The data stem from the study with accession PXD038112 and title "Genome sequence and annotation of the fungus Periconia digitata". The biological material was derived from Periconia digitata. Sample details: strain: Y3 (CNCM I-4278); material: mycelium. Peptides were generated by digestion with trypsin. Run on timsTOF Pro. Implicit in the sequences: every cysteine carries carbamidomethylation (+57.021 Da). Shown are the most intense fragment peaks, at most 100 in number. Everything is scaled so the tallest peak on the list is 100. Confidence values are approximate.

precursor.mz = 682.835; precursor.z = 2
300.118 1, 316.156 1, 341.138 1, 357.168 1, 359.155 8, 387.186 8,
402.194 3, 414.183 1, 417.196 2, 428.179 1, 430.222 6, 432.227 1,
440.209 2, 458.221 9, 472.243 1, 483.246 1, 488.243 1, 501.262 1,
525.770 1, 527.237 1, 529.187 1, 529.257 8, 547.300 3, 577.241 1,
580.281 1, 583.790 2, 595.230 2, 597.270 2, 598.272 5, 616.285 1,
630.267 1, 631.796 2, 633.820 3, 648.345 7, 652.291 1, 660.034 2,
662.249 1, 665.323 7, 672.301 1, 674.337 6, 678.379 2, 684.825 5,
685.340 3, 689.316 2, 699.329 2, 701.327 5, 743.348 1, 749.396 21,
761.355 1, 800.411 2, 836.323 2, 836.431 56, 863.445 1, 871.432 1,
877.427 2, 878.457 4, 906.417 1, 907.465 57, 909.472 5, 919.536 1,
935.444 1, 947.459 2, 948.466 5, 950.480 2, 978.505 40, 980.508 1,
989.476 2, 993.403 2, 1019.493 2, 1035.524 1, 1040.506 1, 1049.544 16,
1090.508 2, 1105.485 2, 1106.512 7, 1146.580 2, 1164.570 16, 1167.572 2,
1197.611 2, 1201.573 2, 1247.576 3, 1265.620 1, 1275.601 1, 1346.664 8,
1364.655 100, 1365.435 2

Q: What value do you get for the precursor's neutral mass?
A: 1363.655 Da [(m/z − 1.00728) × 2].

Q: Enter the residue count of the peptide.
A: It has 14 residues.

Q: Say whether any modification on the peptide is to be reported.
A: None.

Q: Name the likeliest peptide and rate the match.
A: VTDAAASTTSEALK
Match confidence: 90%

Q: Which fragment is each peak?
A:
907.465 y9
836.431 y8
978.505 y10
749.396 y7
1049.544 y11
1164.570 y12
458.221 b5
359.155 internal TDAA
529.257 b6
387.186 b4
648.345 y6
674.337 precursor-NH3^2+
598.272 b7-H2O
547.300 y5
1105.485 b12
440.209 b5-H2O
699.329 b8-H2O
1146.580 y12-H2O
316.156 b3
1265.620 y13
616.285 b7
501.262 a6

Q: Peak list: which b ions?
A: b3, b4, b5, b6, b7 and b12.

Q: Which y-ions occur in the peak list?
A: y5, y6, y7, y8, y9, y10, y11, y12 and y13.